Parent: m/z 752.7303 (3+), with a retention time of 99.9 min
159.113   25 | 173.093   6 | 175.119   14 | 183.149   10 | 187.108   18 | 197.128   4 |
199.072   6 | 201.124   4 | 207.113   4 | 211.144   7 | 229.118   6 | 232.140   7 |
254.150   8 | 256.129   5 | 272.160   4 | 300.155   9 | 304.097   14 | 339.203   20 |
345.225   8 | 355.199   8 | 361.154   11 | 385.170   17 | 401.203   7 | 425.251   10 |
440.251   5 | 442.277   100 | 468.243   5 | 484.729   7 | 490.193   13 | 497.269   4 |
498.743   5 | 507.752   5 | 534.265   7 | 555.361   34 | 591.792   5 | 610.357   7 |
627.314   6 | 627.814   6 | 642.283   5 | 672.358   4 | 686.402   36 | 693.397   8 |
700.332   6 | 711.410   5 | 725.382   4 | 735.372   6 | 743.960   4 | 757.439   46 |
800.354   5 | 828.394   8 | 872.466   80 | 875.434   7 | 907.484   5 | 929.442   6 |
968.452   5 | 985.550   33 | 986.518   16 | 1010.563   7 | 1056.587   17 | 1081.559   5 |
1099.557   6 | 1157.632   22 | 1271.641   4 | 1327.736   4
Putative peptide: SVC[+71.0371]EPLQTGITAIDAMIPIGR
Estimated confidence: 90%
Modifications: propionamide on C3; Monoisotopic mass: 2255.1654 Da; Error: +1.6 ppm; Intensity explained: 78%; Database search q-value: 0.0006; Protein: ATP synthase subunit alpha, chloroplastic (atpA, D1J797); Organism: Ectocarpus siliculosus; Neutral mass: 2255.169 Da; Order not fixed by the main ion series: S1-V2, P5-L6, G9-I10
Annotation:
ion	m/z
y4	442.277
y8	872.466
y7	757.439
y6	686.402
y5	555.361
y9	985.550
a2	159.113
y11	1157.632
internal PLQ	339.203
b2	187.108
y10	1056.587
internal C[+71.0371]E	304.097
y1	175.119
b4	490.193
b3	361.154
y4-NH3	425.251
internal PL-CO	183.149
internal AID	300.155
b7	828.394
y3	345.225
internal TGI-H2O	254.150
internal PLQTGI	610.357
internal PL	211.144
internal TAID	401.203
y2	232.140
b6	700.332
internal TA	173.093
internal ID	229.118
b8	929.442
internal PLQT	440.251
b9-H2O	968.452
internal EPLQ	468.243
internal ID-CO	201.124
internal TGI	272.160
internal PLQTG	497.269
b12	1271.641
y13	1327.736

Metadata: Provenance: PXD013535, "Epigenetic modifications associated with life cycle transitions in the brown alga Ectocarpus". In terms of species, the sample is from Ectocarpus siliculosus. Conditions of this sample: strain: Ec32; material: histones from isolated nuclei; extract: acid-extracted histones, SDS-PAGE gel band, protease digest. The peptides come from proteins digested with trypsin. Recorded with HCD fragmentation (instrument: Q Exactive HF-X).